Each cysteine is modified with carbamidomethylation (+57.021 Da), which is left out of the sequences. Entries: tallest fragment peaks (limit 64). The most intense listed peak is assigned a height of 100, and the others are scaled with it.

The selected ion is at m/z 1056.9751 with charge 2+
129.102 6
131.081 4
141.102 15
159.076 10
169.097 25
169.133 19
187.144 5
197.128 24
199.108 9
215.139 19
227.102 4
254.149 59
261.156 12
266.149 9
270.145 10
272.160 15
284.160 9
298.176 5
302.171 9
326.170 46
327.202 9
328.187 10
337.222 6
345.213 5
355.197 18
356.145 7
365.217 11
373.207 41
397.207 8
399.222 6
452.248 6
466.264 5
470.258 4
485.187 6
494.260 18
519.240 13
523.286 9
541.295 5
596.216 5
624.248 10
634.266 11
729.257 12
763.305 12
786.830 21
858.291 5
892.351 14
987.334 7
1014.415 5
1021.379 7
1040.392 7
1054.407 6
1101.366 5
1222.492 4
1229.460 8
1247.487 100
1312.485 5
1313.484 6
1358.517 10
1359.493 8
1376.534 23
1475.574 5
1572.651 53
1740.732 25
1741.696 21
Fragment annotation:
- y1-H2O, 129.102
- a2, 131.081
- internal-PA-CO, 141.102
- b2, 159.076
- internal-PA, 169.097
- internal-PV-CO, 169.133
- internal-LT-CO, 187.144
- internal-PV, 197.128
- internal-TP, 199.108
- internal-LT, 215.139
- internal-EP, 227.102
- b3-H2O, 254.149
- y2, 261.156
- internal-PAP, 266.149
- internal-TPA, 270.145
- b3, 272.160
- internal-SLT-H2O, 284.160
- internal-SLT, 302.171
- internal-PVE, 326.170
- a4, 345.213
- b4-H2O, 355.197
- internal-EPE, 356.145
- internal-PAPV, 365.217
- b4, 373.207
- internal-APVE, 397.207
- internal-SLTP, 399.222
- b5-H2O, 452.248
- b5, 470.258
- internal-EPEE, 485.187
- internal-PAPVE, 494.260
- y4, 519.240
- b6-H2O, 523.286
- b6, 541.295
- y10++, 624.248
- y5, 634.266
- internal-PEEEED, 729.257
- y6, 763.305
- y13++, 786.830
- y7, 892.351
- y10, 1247.487
- y11-H2O, 1358.517
- y11-NH3, 1359.493
- y11, 1376.534
- y13, 1572.651
- y15, 1740.732
Candidate sequences:
1. ASLTPAPVEPEEEEDEENK - 99%
Backbone bonds with an ion: 12 of 18; Protein match: E3 ubiquitin-protein ligase MYCBP2 (MYCBP2, O75592); Organism: Homo sapiens; Observed mass: 2111.936 Da; Order taken from the database: A1-S2, P7-V8, P10-E12, N18-K19

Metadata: organism=Homo sapiens. Conditions of this sample: clinical group: histologically normal; time: adult; material: B cells; extract: basic reversed-phase peptide fractionation; method: basic reversed-phase fractionation, LTQ Orbitrap Elite; fraction: 14. The method of fragmentation was HCD.